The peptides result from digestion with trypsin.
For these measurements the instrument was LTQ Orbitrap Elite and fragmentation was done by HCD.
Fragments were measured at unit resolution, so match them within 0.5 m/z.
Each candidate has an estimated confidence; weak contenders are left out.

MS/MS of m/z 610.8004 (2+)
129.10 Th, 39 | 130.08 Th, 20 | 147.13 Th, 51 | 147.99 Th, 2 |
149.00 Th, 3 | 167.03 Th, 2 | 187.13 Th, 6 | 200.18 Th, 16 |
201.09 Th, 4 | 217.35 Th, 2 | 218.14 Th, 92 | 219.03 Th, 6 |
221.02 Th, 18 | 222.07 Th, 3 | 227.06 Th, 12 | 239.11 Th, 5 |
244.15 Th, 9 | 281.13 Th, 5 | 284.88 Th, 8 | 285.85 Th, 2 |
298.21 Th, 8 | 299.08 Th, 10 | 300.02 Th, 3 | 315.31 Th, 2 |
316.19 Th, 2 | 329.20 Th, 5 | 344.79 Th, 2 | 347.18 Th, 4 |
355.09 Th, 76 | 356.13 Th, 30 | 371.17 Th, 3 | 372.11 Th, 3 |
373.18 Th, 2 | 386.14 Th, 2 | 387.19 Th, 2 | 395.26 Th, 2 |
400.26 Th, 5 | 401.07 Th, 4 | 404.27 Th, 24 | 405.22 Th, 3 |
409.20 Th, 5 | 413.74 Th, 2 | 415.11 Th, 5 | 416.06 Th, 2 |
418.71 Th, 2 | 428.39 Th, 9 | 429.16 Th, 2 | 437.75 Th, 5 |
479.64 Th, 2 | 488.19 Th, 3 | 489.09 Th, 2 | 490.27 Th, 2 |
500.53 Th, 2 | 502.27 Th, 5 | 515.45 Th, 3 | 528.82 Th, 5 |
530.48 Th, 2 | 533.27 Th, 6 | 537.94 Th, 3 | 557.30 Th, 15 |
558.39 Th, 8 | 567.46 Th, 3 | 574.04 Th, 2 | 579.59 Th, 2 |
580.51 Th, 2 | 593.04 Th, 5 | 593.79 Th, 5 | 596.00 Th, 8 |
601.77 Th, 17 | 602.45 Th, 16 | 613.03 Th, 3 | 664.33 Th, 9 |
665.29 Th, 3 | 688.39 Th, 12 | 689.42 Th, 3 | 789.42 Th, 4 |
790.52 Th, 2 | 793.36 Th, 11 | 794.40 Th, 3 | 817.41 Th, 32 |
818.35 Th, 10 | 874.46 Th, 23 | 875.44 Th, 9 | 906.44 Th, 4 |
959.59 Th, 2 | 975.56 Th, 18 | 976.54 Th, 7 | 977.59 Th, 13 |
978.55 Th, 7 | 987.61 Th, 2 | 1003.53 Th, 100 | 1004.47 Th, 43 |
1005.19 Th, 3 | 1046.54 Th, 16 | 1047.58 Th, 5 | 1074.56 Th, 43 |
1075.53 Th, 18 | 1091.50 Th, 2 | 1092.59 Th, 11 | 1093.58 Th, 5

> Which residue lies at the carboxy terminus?
Lysine (K).

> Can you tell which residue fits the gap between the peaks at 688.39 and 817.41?
Subtraction gives 129.02, which matches the residue mass of glutamate (E) (129.04).

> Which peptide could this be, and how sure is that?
{"SRAIEMEGEAK": 0.99}

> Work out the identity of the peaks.
  1003.53 b9
  218.14 y2
  147.13 y1
  1004.47 b9 isotope
  1074.56 b10
  129.10 y1-H2O
  817.41 b7
  404.27 y4
  874.46 b8
  1075.53 b10 isotope
  601.77 precursor-H2O++
  200.18 y2-H2O
  1046.54 a10
  557.30 b5
  977.59 y9
  688.39 b6
  227.06 b2-NH3
  793.36 y7
  818.35 b7 isotope
  664.33 y6
  428.39 b4
  875.44 b8 isotope
  244.15 b2
  298.21 b3-NH3
  978.55 y9 isotope
  533.27 y5
  329.20 y3-H2O
  789.42 a7
  347.18 y3
  906.44 y8
  405.22 y4 isotope
  689.42 b6 isotope
  665.29 y6 isotope
  794.40 y7 isotope

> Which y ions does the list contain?
y1, y2, y3, y4, y5, y6, y7, y8 and y9.

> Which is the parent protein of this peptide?
Band 7 protein (Ccel_1382, B8I1D8, Ruminiclostridium cellulolyticum), residues 340 to 350.